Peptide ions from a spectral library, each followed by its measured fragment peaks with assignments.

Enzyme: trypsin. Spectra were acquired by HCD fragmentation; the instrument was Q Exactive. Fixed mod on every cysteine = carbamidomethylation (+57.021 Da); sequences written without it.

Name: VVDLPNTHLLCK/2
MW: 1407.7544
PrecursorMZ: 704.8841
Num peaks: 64
110.072 15 imm. H
120.081 16
129.103 20 y1-H2O
130.087 10 y1-NH3
136.076 13
143.118 13
147.113 23 y1
169.097 9
169.134 14
171.113 17
171.149 51 a2
175.119 10
183.149 9
197.129 20
199.144 28 b2
201.124 10
211.144 13
212.104 6
260.197 20
282.182 24
284.198 13
307.144 15 y2
314.171 96 b3
332.161 32
399.265 8
417.251 47
423.261 36
428.225 7
445.246 78
476.754 14
482.234 15
491.762 33 y8++
494.302 11
526.294 6
530.335 28
533.317 7 y4
548.304 17 y9++
558.330 40
563.294 12 int PNTHL
565.279 6
576.339 8
591.354 36
605.821 7 y10++
670.378 8 y5
676.388 11
686.430 28
738.396 6
765.355 11
771.425 6 y6
836.403 7
837.434 13
855.449 17
866.411 13
885.463 8 y7
963.454 57
965.491 7 y8-NH3
982.514 100 y8
989.513 8
1051.591 8
1053.503 11
1062.528 6
1095.604 11 y9
1124.529 9
1210.631 36 y10
How sure: 0.99